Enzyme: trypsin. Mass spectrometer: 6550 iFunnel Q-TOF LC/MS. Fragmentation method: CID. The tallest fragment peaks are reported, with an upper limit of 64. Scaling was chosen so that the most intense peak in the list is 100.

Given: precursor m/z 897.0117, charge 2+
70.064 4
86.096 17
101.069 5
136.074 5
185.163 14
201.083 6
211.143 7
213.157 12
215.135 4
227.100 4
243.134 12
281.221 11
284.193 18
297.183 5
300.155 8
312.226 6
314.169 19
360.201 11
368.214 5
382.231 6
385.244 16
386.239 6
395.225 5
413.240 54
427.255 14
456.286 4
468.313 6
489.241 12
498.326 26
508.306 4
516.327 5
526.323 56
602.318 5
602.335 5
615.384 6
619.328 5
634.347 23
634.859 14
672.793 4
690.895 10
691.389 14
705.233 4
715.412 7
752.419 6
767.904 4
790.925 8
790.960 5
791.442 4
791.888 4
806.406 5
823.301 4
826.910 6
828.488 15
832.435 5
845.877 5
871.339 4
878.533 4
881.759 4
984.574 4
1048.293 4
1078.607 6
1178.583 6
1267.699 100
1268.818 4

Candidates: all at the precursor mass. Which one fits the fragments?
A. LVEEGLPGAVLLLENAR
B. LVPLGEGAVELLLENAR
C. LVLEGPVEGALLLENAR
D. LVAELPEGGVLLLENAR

LVAELPEGGVLLLENAR, candidate D.

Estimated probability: 0.99
Fragment matches:
1267.70 y12
526.32 b5
413.24 b4
498.33 a5
634.35 y12 2+
314.17 internal-AEL
284.19 b3
86.10 imm L/I
385.24 a4
828.49 y7
185.16 a2
489.24 y4
213.16 b2
243.13 internal-EL
360.20 y3
690.90 y13 2+
790.93 y15 2+
300.16 internal-VAE
715.41 y6
211.14 internal-LP
752.42 b7
1078.61 b11
395.23 b4-H2O
602.32 y5
227.10 internal-PE
791.44 b8-H2O
508.31 b5-H2O
984.57 y9
70.06 imm P